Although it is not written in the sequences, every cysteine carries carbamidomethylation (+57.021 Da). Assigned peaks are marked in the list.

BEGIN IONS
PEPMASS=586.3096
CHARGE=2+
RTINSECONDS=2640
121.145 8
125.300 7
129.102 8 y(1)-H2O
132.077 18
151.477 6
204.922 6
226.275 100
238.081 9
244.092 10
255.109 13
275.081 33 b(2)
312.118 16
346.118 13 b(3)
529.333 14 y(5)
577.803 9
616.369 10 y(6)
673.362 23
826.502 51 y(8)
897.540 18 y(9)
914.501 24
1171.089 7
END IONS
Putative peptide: NCAPLSPVVSK
Probability: 90%
Other candidates: -
PTMs: only the fixed ones
Chemical formula: C50H86N14O16S
Theoretical neutral mass: 1170.6067 Da
Precursor error: -1.7 ppm
Matched intensity: 36%
Cleavages seen: 4 of 10
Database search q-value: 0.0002
From protein: rRNA methyltransferase 1, mitochondrial (CHLRE_13g566150v5, A0A2K3CZB4)
Position in protein: 418-428
Protein's organism: Chlamydomonas reinhardtii
Measured neutral mass: 1170.605 Da

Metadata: The study's record names Synechocystis sp. PCC 6803 and Chlamydomonas reinhardtii. Sample details: extract: co-immunoprecipitation eluate, in-gel trypsin digest. The protease here was trypsin. Fragment ions were generated by HCD.